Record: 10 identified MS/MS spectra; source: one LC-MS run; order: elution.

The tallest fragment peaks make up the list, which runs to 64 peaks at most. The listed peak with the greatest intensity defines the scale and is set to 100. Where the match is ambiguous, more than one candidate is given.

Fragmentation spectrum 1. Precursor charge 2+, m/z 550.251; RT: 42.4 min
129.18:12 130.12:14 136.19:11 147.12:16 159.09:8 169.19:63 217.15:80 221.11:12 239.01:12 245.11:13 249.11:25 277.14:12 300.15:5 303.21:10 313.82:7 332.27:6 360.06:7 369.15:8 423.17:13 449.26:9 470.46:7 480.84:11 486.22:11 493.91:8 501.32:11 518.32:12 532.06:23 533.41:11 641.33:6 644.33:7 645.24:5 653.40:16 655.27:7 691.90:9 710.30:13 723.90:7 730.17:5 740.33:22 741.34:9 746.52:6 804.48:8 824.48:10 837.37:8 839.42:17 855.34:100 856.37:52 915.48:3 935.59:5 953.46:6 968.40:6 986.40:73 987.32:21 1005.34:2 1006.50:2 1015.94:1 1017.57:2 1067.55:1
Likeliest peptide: IMDSETFEK
Chance of being right: 99%
Fragment matches:
147.12,y1
423.17,y3
653.40,y5
740.33,y6
855.34,y7
986.40,y8
493.91,y8²⁺
245.11,b2
360.06,b3
824.48,b7
953.46,b8
129.18,y1-H2O
130.12,y1-NH3
837.37,y7-H2O
968.40,y8-H2O
217.15,a2
332.27,a3
741.34,y6 iso1
856.37,y7 iso1
987.32,y8 iso1

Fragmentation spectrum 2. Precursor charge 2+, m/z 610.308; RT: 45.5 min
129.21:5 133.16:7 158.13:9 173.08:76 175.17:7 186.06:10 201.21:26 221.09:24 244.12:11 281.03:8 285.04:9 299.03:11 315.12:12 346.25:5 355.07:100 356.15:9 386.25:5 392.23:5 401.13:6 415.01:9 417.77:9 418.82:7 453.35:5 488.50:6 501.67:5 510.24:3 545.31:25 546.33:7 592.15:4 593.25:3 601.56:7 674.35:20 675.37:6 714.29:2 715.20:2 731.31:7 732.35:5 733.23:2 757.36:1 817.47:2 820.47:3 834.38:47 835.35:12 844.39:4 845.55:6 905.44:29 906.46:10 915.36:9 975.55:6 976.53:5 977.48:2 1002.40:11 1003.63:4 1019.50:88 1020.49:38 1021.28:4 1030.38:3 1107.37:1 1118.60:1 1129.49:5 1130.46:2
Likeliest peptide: TVNAC[Carbamidomethyl]EGSILR
Chance of being right: 99%
Fragment matches:
175.17,y1
401.13,y3
545.31,y5
674.35,y6
834.38,y7
417.77,y7²⁺
905.44,y8
453.35,y8²⁺
1019.50,y9
510.24,y9²⁺
201.21,b2
315.12,b3
386.25,b4
158.13,y1-NH3
1002.40,y9-NH3
714.29,b7-H2O
915.36,b9-NH3
173.08,a2
835.35,y7 iso1
906.46,y8 iso1
1020.49,y9 iso1

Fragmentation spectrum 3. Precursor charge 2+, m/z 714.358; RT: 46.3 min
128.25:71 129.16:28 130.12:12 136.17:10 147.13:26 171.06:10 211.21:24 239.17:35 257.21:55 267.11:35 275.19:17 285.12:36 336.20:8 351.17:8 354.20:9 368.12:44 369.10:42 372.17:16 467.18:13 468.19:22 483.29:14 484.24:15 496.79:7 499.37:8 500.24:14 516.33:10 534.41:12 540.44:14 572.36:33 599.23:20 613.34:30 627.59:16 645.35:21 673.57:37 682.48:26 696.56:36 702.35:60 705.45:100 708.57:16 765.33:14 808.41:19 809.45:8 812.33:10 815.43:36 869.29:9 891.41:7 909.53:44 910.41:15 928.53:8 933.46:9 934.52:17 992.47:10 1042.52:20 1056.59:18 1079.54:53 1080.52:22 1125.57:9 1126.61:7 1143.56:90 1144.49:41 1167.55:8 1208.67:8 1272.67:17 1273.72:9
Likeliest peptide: QEQPQDSDKPKK
Chance of being right: 95%
Fragment matches:
147.13,y1
275.19,y2
372.17,y3
500.24,y4
702.35,y6
1042.52,y9
483.29,b4
1056.59,b9
257.21,y2-H2O
354.20,y3-H2O
368.12,b3-H2O
928.53,b8 or y8-NH3
705.45,parent-H2O²⁺

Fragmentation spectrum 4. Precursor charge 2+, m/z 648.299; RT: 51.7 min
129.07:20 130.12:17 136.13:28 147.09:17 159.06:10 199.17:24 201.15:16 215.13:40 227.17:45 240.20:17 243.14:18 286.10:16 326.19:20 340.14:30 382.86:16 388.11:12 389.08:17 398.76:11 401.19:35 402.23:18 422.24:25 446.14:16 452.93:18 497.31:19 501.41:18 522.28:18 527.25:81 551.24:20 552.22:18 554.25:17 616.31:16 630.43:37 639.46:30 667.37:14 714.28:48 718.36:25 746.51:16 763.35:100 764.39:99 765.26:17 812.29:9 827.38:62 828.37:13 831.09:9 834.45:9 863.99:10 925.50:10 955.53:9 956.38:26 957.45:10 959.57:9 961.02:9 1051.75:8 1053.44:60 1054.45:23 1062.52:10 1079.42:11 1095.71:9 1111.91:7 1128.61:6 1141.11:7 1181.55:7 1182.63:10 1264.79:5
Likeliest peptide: LEPELYESC[Carbamidomethyl]R
Chance of being right: 99%
Fragment matches:
422.24,y3
551.24,y4
714.28,y5
827.38,y6
956.38,y7
1053.44,y8
527.25,y8²⁺
1182.63,y9
243.14,b2
340.14,b3
215.13,a2
639.46,parent-H2O²⁺
136.13,Y immonium
828.37,y6 iso1
957.45,y7 iso1
1054.45,y8 iso1

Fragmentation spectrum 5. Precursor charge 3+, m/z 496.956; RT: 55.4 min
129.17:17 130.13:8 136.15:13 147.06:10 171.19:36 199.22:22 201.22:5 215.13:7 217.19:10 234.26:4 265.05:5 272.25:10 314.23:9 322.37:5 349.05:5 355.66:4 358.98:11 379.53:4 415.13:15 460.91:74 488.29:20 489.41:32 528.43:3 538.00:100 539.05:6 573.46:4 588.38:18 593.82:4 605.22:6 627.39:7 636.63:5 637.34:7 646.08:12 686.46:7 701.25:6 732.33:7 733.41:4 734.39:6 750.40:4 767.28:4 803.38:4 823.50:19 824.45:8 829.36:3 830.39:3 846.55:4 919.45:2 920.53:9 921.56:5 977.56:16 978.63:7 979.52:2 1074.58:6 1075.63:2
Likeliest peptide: VVDTPGPPVNLKPR
Chance of being right: 99%
Fragment matches:
272.25,y2
627.39,y5
823.50,y7
920.53,y8
460.91,y8²⁺
977.56,y9
489.41,y9²⁺
1074.58,y10
538.00,y10²⁺
358.98,y10³⁺
588.38,y11²⁺
646.08,y12²⁺
199.22,b2
415.13,b4
686.46,y13-H2O²⁺
171.19,a2
314.23,b3 or y5²⁺
824.45,y7 iso1
921.56,y8 iso1
978.63,y9 iso1
1075.63,y10 iso1

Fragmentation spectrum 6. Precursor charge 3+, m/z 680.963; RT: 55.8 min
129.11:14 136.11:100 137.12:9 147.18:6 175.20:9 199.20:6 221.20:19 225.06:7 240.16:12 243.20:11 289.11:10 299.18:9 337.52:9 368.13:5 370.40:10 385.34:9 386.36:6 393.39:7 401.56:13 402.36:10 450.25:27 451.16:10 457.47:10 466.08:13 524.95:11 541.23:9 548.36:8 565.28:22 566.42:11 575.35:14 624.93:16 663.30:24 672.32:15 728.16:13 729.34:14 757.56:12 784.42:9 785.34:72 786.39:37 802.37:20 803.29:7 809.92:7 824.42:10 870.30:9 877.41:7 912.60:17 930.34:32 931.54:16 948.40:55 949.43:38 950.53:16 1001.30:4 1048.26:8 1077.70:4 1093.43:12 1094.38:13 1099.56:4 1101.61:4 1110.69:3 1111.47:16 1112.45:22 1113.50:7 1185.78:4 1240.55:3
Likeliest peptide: C[Carbamidomethyl]KPSAEEQYYGYDGAFR
Chance of being right: 99%
Fragment matches:
175.20,y1
450.25,y4
565.28,y5
785.34,y7
948.40,y8
1111.47,y9
289.11,b2
802.37,b7
401.56,b7²⁺
930.34,b8
1093.43,b9
368.13,b3-H2O
136.11,Y immonium
451.16,y4 iso1
786.39,y7 iso1
803.29,b7 iso1
949.43,y8 iso1

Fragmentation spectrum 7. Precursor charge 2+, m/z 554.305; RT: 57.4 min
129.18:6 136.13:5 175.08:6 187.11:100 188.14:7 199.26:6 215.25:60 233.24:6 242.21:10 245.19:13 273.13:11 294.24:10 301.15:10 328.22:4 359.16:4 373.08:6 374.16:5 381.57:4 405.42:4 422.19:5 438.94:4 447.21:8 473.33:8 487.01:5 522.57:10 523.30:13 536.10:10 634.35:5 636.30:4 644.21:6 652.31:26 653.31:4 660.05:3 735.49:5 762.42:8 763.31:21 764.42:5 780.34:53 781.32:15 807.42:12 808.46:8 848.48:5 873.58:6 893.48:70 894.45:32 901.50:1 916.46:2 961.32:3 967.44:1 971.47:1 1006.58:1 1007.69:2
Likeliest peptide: TLIQETQFK
Chance of being right: 99%
Fragment matches:
294.24,y2
422.19,y3
523.30,y4
652.31,y5
780.34,y6
893.48,y7
447.21,y7²⁺
1006.58,y8
215.25,b2
328.22,b3
129.18,y1-H2O
634.35,y5-H2O
762.42,y6-H2O
763.31,y6-NH3
187.11,a2
653.31,y5 iso1
764.42,y6-NH3 iso1
781.32,y6 iso1
894.45,y7 iso1

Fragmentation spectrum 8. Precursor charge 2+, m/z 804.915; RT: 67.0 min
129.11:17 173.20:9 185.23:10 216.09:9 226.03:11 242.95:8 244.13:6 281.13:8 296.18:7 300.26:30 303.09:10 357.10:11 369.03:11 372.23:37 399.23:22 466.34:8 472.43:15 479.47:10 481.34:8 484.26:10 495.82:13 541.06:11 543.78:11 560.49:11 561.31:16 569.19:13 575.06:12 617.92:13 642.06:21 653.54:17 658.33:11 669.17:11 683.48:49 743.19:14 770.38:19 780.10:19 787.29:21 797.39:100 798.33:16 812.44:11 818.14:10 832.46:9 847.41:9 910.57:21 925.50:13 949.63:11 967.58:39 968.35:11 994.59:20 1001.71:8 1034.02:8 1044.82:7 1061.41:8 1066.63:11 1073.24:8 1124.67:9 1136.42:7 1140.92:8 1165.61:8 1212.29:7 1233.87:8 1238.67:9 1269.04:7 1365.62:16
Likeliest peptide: NEPSDVGLPSIQPGAK
Chance of being right: 90%
Fragment matches:
372.23,y4
797.39,y8
399.23,y8²⁺
910.57,y9
967.58,y10
484.26,y10²⁺
1066.63,y11
1365.62,y14
683.48,y14²⁺
642.06,b6
812.44,b8
129.11,y1-H2O
226.03,b2-H2O
216.09,a2
798.33,y8 iso1

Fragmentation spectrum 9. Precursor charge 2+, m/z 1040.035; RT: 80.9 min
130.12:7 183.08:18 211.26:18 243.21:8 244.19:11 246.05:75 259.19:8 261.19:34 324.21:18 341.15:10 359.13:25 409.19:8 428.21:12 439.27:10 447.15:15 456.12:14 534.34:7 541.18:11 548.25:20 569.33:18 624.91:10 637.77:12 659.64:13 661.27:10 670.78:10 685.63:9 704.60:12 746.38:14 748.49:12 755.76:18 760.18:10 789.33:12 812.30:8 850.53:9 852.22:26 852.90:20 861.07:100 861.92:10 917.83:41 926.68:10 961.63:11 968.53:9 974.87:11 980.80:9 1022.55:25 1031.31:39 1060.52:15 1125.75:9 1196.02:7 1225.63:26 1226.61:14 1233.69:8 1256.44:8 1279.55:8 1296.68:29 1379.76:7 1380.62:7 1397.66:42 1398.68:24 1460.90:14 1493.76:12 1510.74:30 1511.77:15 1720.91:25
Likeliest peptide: MNLPILTANANHQLTADNK
Chance of being right: 99%
Fragment matches:
261.19,y2
447.15,y4
548.25,y5
661.27,y6
789.33,y7
1225.63,y11
1296.68,y12
1397.66,y13
1510.74,y14
812.30,y15²⁺
1720.91,y16
861.07,y16²⁺
917.83,y17²⁺
246.05,b2
359.13,b3
456.12,b4
569.33,b5
968.53,b9
130.12,y1-NH3
243.21,y2-H2O
244.19,y2-NH3
1279.55,y12-NH3
1379.76,y13-H2O
1493.76,y14-NH3
341.15,b3-H2O
439.27,b4-NH3
1022.55,b10-NH3
428.21,a4
1031.31,parent-H2O²⁺
1226.61,y11 iso1
1398.68,y13 iso1
1511.77,y14 iso1

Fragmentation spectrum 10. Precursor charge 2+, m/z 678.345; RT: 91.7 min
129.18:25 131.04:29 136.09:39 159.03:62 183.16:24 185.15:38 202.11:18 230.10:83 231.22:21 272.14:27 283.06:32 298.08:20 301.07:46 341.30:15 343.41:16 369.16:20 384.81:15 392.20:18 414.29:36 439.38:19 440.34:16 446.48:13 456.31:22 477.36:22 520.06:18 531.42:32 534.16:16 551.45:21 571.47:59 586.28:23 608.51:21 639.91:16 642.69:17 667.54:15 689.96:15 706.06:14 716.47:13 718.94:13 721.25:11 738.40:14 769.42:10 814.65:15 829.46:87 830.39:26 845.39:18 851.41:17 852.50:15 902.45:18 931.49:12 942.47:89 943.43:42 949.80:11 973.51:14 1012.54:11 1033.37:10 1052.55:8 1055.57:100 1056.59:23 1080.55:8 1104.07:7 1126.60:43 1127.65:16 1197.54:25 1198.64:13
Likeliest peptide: SAAALLDQFYEK
Chance of being right: 99%
Fragment matches:
586.28,y4
829.46,y6
942.47,y7
1055.57,y8
1126.60,y9
1197.54,y10
159.03,b2
230.10,b3
301.07,b4
414.29,b5
1080.55,b10
129.18,y1-H2O
283.06,b4-H2O
131.04,a2
202.11,a3
1052.55,a10
136.09,Y immonium
830.39,y6 iso1
943.43,y7 iso1
1056.59,y8 iso1
1127.65,y9 iso1
1198.64,y10 iso1

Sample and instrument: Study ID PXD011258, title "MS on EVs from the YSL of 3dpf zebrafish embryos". In terms of species, the sample is from Danio rerio. Recorded for this sample: material: extracellular vesicles. Digestion of the proteins employed trypsin. Instrument: LTQ Orbitrap; fragmentation: HCD. Fragments were measured at unit resolution, so match them within 0.5 m/z.